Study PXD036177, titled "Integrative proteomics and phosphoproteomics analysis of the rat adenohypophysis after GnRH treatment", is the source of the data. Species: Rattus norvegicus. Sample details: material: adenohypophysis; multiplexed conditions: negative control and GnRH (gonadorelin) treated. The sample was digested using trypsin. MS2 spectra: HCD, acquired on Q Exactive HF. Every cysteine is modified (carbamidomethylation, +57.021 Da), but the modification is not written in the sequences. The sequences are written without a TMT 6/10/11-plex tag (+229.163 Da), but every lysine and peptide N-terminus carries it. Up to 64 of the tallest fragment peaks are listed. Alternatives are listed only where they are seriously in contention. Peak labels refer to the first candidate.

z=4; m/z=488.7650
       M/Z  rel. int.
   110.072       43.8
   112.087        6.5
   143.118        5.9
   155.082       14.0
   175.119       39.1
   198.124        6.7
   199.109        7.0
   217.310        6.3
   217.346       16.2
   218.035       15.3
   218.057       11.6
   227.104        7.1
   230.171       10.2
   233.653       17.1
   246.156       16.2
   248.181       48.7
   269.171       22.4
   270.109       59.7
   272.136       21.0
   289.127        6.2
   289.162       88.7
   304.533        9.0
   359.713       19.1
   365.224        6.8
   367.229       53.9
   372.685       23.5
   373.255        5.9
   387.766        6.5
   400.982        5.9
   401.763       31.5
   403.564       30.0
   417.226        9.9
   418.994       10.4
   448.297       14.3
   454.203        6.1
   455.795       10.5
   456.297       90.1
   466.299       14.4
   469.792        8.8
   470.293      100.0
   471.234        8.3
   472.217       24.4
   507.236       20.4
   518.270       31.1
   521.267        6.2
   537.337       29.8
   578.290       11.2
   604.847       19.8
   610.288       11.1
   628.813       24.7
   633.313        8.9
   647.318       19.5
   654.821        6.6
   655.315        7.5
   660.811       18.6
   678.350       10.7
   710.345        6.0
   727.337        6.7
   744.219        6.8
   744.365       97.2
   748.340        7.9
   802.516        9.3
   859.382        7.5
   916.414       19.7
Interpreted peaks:
ion	m/z
y1+	175.119
y4+	518.270
y5+	647.318
y6+	744.365
y6++	372.685
y7+	859.382
y8+	916.414
y9++	507.236
b3++	373.255
b4+	802.516
b4++	401.763
b5++	470.293
b7+++	365.224
b8++	604.847
b8+++	403.564
y6-NH3+	727.337
internal-PGD	270.109
imm(H)	110.072
imm(R-NH3)	112.087
whole tag	230.171
Likeliest peptide: KASGHPGDPESQQR, firm, 99%
Modified residues: only the fixed ones | Elemental formula: C76[13C]8H136N24[15N]2O27 | Intensity explained: 44% | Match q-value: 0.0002 | Residues whose order the peaks leave open: K1-S3, S11-Q13